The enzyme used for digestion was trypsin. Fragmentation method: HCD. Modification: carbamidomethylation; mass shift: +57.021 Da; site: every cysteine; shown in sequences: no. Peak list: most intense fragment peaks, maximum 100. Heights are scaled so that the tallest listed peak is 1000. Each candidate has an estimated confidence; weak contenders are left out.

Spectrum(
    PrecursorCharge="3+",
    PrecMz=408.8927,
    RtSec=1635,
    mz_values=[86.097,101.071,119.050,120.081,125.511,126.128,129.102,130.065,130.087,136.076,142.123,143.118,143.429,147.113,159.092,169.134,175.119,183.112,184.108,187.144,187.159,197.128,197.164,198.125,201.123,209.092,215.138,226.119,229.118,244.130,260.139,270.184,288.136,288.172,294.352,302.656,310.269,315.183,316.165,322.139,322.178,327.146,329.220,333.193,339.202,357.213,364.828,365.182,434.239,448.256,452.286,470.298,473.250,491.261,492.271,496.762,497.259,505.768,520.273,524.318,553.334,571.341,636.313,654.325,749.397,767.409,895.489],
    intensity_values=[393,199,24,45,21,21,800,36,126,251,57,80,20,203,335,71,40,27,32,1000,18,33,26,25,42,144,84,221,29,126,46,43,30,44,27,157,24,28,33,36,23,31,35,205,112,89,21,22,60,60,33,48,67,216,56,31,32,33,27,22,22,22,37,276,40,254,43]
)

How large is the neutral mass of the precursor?
With 1.00728 as the proton mass, (m/z − 1.00728) × 3 = 1223.656 Da.

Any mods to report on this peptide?
Negative.

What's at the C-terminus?
Lysine [K].

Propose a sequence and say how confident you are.
#1 TLDKLYGTWK, probability 99%

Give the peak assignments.
86.097 immonium L/I, 129.102 y1-H2O, 130.087 y1-NH3, 136.076 immonium Y, 147.113 y1, 159.092 immonium W, 187.144 a2, 197.128 b2-H2O, 201.123 internal LD-CO, 215.138 b2, 229.118 internal LD, 244.130 internal DK, 260.139 internal TW-CO, 288.136 internal TW, 315.183 y2-H2O, 316.165 y2-NH3, 322.139 internal YGT, 333.193 y2, 357.213 internal LDK, 434.239 y3, 448.256 y7++, 470.298 internal LDKL, 473.250 y4-H2O, 491.261 y4, 496.762 y8-H2O++, 497.259 y8-NH3++, 505.768 y8++, 520.273 internal DKLY, 553.334 b5-H2O, 571.341 b5, 636.313 y5-H2O, 654.325 y5, 749.397 y6-H2O, 767.409 y6

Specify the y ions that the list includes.
y1, y2, y3, y4, y5, y6, y7 and y8.